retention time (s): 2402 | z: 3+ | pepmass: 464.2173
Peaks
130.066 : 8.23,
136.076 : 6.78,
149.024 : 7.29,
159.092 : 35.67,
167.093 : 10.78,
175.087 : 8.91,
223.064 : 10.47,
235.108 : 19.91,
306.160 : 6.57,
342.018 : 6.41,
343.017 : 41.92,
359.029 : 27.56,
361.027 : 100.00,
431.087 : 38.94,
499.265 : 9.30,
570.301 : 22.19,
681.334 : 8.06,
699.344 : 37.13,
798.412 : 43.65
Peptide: GSDFWVEAGH[Carbamidomethyl]TK (0.35)
Precursor neutral mass: 1389.630 Da
Ions assigned: {"499.265": "y(4)", "570.301": "y(5)", "699.344": "y(6)", "798.412": "y(7)", "681.334": "y(6)-H2O", "159.092": "immonium W"}

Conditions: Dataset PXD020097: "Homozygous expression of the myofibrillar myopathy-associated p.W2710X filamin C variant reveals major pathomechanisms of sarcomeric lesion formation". Origin (species): Mus musculus. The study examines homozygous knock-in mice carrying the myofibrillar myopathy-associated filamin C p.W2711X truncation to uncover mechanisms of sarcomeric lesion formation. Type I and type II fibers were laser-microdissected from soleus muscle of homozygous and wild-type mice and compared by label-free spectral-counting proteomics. Recorded for this sample: material: soleus muscle fiber sarcoplasm, laser-microdissected; extract: tryptic digest. The protease used was trypsin. Note that the instrument was Q Exactive.